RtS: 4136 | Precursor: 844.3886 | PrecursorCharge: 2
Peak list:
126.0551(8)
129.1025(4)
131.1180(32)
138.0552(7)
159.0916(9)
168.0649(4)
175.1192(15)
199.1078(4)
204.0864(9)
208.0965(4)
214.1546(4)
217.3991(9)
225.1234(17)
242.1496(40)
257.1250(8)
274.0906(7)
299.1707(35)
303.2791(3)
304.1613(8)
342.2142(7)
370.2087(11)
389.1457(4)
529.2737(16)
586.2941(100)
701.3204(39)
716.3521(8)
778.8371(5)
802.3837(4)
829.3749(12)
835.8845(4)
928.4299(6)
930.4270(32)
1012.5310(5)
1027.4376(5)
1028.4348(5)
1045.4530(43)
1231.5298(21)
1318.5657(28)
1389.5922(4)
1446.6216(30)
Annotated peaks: 159.0916 = Imm-W; 175.1192 = y1; 214.1546 = a2; 225.1234 = b2-NH3; 242.1496 = b2; 257.1250 = QGA internal; 299.1707 = b3; 304.1613 = y2; 342.2142 = a4; 370.2087 = b4; 389.1457 = SWD internal; 529.2737 = y4; 586.2941 = y5; 701.3204 = y6; 778.8371 = y14-H2O++; 829.3749 = y7; 930.4270 = y8; 1027.4376 = y9-H2O; 1028.4348 = y9-NH3; 1045.4530 = y9; 1231.5298 = y10; 1318.5657 = y11; 1389.5922 = y12; 1446.6216 = y13
Likeliest peptide: LQGASWDTQN[+0.9840]GPQER
Assignment confidence: 99%
Formula: C70H106N22O27; Bonds covered: 12 of 14; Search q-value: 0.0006; From protein: Membrane protein MLC1 (MLC1, Q15049); Observed mass: 1686.763 Da

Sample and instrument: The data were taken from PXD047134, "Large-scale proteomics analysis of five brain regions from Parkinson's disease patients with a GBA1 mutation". Biological source: Homo sapiens. Protease: trypsin. Recorded with HCD fragmentation (instrument: Q Exactive HF).